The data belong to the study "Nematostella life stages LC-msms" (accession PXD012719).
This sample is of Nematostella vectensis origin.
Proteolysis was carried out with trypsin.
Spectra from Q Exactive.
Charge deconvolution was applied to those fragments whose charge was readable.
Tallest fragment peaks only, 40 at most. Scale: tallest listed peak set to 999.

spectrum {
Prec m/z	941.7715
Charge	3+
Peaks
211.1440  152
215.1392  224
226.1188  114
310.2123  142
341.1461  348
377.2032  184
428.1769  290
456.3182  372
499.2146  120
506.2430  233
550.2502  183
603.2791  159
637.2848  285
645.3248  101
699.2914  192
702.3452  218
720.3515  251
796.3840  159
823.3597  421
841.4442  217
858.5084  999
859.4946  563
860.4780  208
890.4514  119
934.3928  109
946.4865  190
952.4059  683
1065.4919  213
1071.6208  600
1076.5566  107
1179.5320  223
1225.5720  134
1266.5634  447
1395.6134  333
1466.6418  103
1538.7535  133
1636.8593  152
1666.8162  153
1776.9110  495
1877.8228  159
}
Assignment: TIGYDPLVSPQDAAESNIEWMETEK 99%
Matched intensity: 50%
Cleavages seen: 13 of 24
Protein's organism: Nematostella vectensis
Observed mass: 2822.293 Da
Order not shown by the fragments: T1-I2, G3-D5, P6-S9, P10-A13, T23-K25
Fragment matches: internal PL at 211.14, b2 at 215.14, internal PQ at 226.12, internal PLV at 310.21, internal PQD at 341.15, y3 at 377.20, internal SPQD at 428.18, y4 at 506.24, b5 at 550.25, y5 at 637.28, y6 at 823.36, b8-H2O at 841.44, y7-H2O at 934.39, b9 at 946.49, y7 at 952.41, y8 at 1065.49, y9 at 1179.53, y10 at 1266.56, y11 at 1395.61, y12 at 1466.64, y16 at 1877.82